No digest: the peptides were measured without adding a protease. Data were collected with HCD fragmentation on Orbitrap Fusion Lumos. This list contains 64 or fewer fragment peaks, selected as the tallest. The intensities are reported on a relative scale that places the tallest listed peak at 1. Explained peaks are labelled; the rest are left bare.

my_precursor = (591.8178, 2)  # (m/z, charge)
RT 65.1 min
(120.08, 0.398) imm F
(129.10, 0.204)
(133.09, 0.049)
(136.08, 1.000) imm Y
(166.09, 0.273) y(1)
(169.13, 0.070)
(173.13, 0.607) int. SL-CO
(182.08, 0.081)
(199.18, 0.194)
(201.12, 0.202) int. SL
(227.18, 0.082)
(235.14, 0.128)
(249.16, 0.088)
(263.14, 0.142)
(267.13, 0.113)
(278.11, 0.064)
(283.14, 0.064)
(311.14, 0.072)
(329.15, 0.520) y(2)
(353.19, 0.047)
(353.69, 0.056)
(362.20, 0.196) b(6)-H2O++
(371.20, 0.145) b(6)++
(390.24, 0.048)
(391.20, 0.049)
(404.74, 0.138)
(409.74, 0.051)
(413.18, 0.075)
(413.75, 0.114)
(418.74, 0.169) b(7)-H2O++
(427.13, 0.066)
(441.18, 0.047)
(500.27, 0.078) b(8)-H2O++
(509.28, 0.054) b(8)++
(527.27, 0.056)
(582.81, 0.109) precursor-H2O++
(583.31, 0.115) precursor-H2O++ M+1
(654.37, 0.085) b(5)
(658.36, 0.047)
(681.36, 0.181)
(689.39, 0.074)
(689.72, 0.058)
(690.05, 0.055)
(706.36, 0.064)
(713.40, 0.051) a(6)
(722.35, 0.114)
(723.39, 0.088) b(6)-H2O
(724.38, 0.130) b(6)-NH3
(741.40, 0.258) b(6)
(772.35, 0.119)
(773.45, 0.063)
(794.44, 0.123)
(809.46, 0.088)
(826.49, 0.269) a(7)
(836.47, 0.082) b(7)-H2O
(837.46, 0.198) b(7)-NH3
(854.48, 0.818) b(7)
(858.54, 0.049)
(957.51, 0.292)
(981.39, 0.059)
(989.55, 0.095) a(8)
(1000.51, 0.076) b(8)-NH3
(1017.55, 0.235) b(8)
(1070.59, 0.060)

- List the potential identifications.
  QQRLQSLYF
Assignment confidence: high, 99%

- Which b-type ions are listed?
  b5, b6, b7 and b8.